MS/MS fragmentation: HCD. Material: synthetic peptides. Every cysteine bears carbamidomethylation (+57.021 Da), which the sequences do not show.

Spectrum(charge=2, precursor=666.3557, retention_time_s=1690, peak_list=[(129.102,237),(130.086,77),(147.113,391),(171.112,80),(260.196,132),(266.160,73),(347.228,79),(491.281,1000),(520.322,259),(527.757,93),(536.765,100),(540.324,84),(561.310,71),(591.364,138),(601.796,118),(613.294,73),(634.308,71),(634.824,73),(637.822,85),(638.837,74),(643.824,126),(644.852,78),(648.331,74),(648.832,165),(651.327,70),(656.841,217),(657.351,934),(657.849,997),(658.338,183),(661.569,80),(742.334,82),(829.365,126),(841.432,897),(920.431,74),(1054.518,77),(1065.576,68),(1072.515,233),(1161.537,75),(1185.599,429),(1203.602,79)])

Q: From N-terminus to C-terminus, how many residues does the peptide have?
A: 12 residues in total.

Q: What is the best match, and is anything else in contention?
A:
#1 AARLQWDSGSIK | 0.99

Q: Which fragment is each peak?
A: [(147.113, "y1"), (260.196, "y2"), (347.228, "y3"), (491.281, "y5"), (540.324, "b5"), (841.432, "b7"), (1072.515, "b10"), (536.765, "b10^2"), (1185.599, "b11"), (129.102, "y1-H2O"), (130.086, "y1-NH3"), (527.757, "b10-H2O^2"), (657.351, "precursor-H2O^2"), (657.849, "precursor-H2O^2+i")]